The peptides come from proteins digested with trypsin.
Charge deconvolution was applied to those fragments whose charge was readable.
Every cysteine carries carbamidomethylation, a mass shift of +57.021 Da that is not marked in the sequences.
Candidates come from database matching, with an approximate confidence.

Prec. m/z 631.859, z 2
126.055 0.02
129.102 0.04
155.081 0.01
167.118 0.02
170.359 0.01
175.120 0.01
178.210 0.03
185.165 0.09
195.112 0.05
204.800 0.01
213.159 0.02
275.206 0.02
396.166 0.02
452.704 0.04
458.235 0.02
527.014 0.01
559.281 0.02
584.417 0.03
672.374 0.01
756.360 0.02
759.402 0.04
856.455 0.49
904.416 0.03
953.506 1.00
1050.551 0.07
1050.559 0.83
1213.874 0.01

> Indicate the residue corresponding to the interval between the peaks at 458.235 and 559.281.
The distance between the peaks is 101.046, which fits the residue mass of threonine (T), 101.048.

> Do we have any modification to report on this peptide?
None.

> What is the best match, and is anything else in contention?
LVPPPSLTPGER
Match confidence: 0.99
Alternatives: n/a

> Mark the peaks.
y9 953.506, y10 1050.559, y8 856.455, a2 185.165, int PP 195.112, y7 759.402, y4 458.235, b2 213.159, int PP-CO 167.118, y5 559.281, y1 175.120, y6 672.374, int PG 155.081